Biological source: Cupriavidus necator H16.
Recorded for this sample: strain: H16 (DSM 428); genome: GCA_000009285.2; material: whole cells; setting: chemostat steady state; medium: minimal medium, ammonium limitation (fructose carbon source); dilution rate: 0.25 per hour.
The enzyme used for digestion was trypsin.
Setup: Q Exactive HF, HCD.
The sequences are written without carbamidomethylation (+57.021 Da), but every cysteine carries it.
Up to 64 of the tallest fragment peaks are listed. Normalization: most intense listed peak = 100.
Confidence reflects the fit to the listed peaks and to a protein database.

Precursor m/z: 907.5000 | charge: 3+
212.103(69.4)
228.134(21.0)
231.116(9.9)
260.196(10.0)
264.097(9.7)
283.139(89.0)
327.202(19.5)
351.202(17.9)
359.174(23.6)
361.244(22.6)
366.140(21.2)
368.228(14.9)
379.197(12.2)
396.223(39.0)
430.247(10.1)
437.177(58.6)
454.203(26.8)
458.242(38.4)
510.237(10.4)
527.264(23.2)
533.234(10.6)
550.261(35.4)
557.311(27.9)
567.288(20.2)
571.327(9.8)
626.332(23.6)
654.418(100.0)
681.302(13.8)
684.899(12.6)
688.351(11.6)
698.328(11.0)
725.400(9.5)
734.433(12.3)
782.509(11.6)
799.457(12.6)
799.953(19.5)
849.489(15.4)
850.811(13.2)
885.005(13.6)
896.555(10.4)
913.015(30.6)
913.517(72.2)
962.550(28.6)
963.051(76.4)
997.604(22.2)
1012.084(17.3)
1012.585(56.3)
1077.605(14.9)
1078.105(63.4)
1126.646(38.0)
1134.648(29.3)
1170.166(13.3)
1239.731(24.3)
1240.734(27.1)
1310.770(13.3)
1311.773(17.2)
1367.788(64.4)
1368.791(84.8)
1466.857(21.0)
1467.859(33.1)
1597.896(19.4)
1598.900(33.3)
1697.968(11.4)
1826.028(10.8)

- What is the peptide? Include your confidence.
  GNPNALMVVGAVMVGAIETNKPPVTLK [0.99]

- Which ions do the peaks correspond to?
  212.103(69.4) n/a
228.134(21.0) internal-VGA
231.116(9.9) n/a
260.196(10.0) y2
264.097(9.7) n/a
283.139(89.0) internal-PNA
327.202(19.5) internal-VVGA
351.202(17.9) n/a
359.174(23.6) internal-GAVM
361.244(22.6) y3
366.140(21.2) b4-NH3
368.228(14.9) n/a
379.197(12.2) n/a
396.223(39.0) internal-PNAL
430.247(10.1) n/a
437.177(58.6) b5-NH3
454.203(26.8) b5
458.242(38.4) n/a
510.237(10.4) n/a
527.264(23.2) internal-PNALM
533.234(10.6) n/a
550.261(35.4) b6-NH3
557.311(27.9) n/a
567.288(20.2) b6
571.327(9.8) n/a
626.332(23.6) internal-PNALMV
654.418(100.0) y6
681.302(13.8) b7-NH3
684.899(12.6) n/a
688.351(11.6) n/a
698.328(11.0) b7
725.400(9.5) n/a
734.433(12.3) n/a
782.509(11.6) y7
799.457(12.6) y15(2+)
799.953(19.5) y15(2+) M+1
849.489(15.4) n/a
850.811(13.2) n/a
885.005(13.6) n/a
896.555(10.4) y8
913.015(30.6) y18(2+)
913.517(72.2) n/a
962.550(28.6) y19(2+)
963.051(76.4) n/a
997.604(22.2) y9
1012.084(17.3) y20(2+)
1012.585(56.3) n/a
1077.605(14.9) y21(2+)
1078.105(63.4) n/a
1126.646(38.0) y10
1134.648(29.3) n/a
1170.166(13.3) n/a
1239.731(24.3) y11
1240.734(27.1) y11 M+1
1310.770(13.3) y12
1311.773(17.2) y12 M+1
1367.788(64.4) y13
1368.791(84.8) y13 M+1
1466.857(21.0) y14
1467.859(33.1) y14 M+1
1597.896(19.4) y15
1598.900(33.3) y15 M+1
1697.968(11.4) n/a
1826.028(10.8) n/a